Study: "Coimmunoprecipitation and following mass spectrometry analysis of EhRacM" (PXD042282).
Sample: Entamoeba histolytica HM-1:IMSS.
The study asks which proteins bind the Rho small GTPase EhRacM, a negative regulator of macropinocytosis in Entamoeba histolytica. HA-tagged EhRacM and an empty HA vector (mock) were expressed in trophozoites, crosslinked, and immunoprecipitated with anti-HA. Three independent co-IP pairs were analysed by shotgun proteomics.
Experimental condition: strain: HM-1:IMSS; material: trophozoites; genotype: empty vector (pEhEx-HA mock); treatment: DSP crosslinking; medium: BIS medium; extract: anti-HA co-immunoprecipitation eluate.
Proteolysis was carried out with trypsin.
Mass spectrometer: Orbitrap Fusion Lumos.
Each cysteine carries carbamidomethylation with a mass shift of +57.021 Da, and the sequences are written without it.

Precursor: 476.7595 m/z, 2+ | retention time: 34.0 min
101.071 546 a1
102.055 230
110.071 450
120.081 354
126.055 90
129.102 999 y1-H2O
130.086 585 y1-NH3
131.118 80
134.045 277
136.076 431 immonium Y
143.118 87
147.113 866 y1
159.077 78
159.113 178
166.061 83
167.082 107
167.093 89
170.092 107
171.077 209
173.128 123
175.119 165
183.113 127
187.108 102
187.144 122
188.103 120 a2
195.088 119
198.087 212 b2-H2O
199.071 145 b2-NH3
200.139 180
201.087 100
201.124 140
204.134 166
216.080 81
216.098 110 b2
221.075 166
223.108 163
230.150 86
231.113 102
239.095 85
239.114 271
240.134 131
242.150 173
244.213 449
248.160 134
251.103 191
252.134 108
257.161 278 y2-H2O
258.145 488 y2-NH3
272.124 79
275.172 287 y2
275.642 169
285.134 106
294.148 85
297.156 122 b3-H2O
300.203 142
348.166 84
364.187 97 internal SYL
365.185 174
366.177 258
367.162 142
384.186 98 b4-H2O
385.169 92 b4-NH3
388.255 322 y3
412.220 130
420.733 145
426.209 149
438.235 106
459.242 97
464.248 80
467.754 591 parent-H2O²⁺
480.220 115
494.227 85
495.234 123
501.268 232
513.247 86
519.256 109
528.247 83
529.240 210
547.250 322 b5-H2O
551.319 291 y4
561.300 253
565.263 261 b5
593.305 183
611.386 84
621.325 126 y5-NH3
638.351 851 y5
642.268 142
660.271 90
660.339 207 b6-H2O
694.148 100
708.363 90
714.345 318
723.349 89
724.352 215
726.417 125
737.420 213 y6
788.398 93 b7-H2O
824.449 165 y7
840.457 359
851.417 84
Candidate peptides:
1. QSVSYLQK 0.99
Modified residues: none | Theoretical neutral mass: 951.5025 Da | Precursor mass error: +2.0 ppm | Bond coverage: 7 of 7 | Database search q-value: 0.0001 | Taxon: Entamoeba histolytica | Neutral mass: 951.504 Da